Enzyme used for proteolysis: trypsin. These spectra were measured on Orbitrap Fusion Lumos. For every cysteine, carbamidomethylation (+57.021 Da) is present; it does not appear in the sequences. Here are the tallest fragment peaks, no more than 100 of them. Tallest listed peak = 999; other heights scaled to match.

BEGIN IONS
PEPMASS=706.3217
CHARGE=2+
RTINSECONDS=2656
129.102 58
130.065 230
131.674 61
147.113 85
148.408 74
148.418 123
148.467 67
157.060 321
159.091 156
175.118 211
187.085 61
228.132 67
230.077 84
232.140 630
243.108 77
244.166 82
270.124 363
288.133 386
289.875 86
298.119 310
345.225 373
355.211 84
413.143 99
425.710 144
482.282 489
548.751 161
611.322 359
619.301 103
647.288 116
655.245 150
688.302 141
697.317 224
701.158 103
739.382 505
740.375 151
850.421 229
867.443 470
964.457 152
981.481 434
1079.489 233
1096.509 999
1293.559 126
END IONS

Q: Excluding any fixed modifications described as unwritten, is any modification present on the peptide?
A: Nope.

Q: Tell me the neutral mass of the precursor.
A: Subtract 1.00728 from the m/z and multiply the result by 2: 1410.629 Da.

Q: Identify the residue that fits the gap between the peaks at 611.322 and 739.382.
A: Gap: 128.060 | Match: glutamine (Q) | Residue mass: 128.059

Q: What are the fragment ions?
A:
m/z 159.091: imm W
m/z 175.118: y1
m/z 230.077: internal-DN
m/z 232.140: y2
m/z 243.108: internal-NQ
m/z 288.133: a2
m/z 298.119: b2-H2O
m/z 345.225: y3
m/z 413.143: b3-H2O
m/z 425.710: y7-NH3 2+
m/z 482.282: y4
m/z 548.751: y9 2+
m/z 611.322: y5
m/z 655.245: b5-H2O
m/z 697.317: precursor-H2O 2+
m/z 739.382: y6
m/z 850.421: y7-NH3
m/z 867.443: y7
m/z 964.457: y8-NH3
m/z 981.481: y8
m/z 1079.489: y9-NH3
m/z 1096.509: y9

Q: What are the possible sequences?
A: EWDNQQEHLGR [confident]

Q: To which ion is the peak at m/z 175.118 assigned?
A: At m/z 175.118 the ion is y1, which denotes the last residue (R), charge 1+.